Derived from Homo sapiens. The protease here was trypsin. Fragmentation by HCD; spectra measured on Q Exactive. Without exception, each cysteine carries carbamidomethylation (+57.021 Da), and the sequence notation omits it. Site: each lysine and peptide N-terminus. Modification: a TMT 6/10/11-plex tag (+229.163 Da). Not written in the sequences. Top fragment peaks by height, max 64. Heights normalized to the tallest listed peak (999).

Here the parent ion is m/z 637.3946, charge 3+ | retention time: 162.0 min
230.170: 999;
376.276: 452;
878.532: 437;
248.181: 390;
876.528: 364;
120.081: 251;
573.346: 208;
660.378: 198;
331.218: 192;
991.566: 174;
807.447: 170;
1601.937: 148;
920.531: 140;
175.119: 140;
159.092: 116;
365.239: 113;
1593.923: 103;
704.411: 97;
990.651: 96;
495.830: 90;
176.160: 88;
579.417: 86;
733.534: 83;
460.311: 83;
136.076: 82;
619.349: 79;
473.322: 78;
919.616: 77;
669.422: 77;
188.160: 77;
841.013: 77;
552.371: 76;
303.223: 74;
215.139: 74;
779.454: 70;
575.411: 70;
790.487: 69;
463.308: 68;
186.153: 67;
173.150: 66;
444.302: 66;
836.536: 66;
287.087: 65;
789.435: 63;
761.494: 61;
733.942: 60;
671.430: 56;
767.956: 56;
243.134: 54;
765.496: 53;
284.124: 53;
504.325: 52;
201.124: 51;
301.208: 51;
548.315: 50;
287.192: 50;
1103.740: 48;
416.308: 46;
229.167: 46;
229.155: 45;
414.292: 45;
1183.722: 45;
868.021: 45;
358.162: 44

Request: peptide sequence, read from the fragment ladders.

The precursor ion at m/z 637.3946 carries charge 3+, so its neutral mass is 1909.162 Da.

The y ions, taken from the C-terminus, build up from water plus a proton (19.018):
y1 376.276: +357.258 = K(+229.16)
y2 733.534: +357.258 = K(+229.16)
y3 919.616: +186.082 = W
y4 990.651: +71.035 = A
y5 1103.740: +113.089 = L/I
Gap between the last y ion and the whole peptide (MH+): 806.43 = unidentified residues

Starting from a proton (1.007), the b series reads from the N-terminus:
b1 331.218: +330.211 = T with the terminal +229.16
b2 444.302: +113.084 = L/I
b3 573.346: +129.044 = E
b4 660.378: +87.032 = S
b5 807.447: +147.069 = F
b6 920.531: +113.084 = L/I
b7 991.566: +71.035 = A
(MH+ - H2O) less the final b ion: 900.59 = unidentified residues

TLESFLAWKK matches; calculated mass 1909.165 Da. The steps do not tell L from I, so the letters chosen there are not shown by the ladders.

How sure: secure, 99%
Matched peaks: {"120.081": "immonium F", "159.092": "immonium W", "230.170": "whole tag", "303.223": "a1", "331.218": "b1", "376.276": "y1", "416.308": "a2", "444.302": "b2", "460.311": "y3 2+", "495.830": "y4 2+", "552.371": "y5 2+", "573.346": "b3", "660.378": "b4", "669.422": "y7 2+", "733.534": "y2", "733.942": "y8 2+", "767.956": "b9 2+", "779.454": "a5", "789.435": "b5-H2O", "790.487": "y9 2+", "807.447": "b5", "919.616": "y3", "920.531": "b6", "990.651": "y4", "991.566": "b7", "1103.740": "y5"}